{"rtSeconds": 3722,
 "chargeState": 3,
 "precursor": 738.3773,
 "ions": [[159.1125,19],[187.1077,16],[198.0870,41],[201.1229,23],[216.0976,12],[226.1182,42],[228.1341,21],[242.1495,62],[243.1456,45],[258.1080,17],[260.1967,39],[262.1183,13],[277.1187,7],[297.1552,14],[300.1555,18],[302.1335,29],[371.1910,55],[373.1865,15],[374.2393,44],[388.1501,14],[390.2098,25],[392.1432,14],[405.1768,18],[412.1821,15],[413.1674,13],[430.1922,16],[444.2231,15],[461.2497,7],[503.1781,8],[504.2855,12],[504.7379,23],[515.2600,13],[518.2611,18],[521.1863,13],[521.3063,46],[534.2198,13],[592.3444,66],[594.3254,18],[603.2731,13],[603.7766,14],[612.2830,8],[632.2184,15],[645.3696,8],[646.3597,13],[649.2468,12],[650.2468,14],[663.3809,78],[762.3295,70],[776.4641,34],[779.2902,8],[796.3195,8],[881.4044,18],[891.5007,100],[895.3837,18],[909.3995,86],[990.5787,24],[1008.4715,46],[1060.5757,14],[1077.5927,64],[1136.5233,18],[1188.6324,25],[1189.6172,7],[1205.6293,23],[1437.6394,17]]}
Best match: IQEFEDFVQSVDIAAFNKI (99%)
Precursor error: +2.2 ppm
Explained intensity: 78%
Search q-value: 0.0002
Measured neutral mass: 2212.110 Da
Ions assigned: 260.20: y2; 374.24: y3; 521.31: y4; 592.34: y5; 663.38: y6; 776.46: y7; 891.50: y8; 1077.59: y10; 242.15: b2; 371.19: b3; 518.26: b4; 762.33: b6; 909.40: b7; 1008.47: b8; 1136.52: b9; 1437.64: b12; 504.29: y4-NH3; 646.36: y6-NH3; 1060.58: y10-NH3; 1188.63: y11-NH3; 594.33: y11-H2O(2+); 881.40: a7; 159.11: internal SV-CO; 187.11: internal SV; 198.09: internal QS-H2O; 216.10: internal QS; 228.13: internal VQ; 243.15: internal NK; 258.11: internal QE; 262.12: internal FN; 277.12: internal EF; 300.16: internal DIA; 302.13: internal SVD; 390.21: internal FNK; 392.14: internal FED; 405.18: internal QEF; 430.19: internal QSVD; 461.25: internal AFNK; 521.19: internal EFED; 534.22: internal QEFE

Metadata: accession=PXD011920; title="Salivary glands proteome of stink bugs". Comparative proteomics of salivary glands from two phytophagous stink bugs, the invasive brown marmorated stink bug and the native southern green stink bug, to characterise salivary proteins potentially involved in plant-insect interactions. Salivary glands were dissected from mature females of each species and analysed by LC-MS/MS. Cleaved with trypsin. Source instrument: Q Exactive Plus.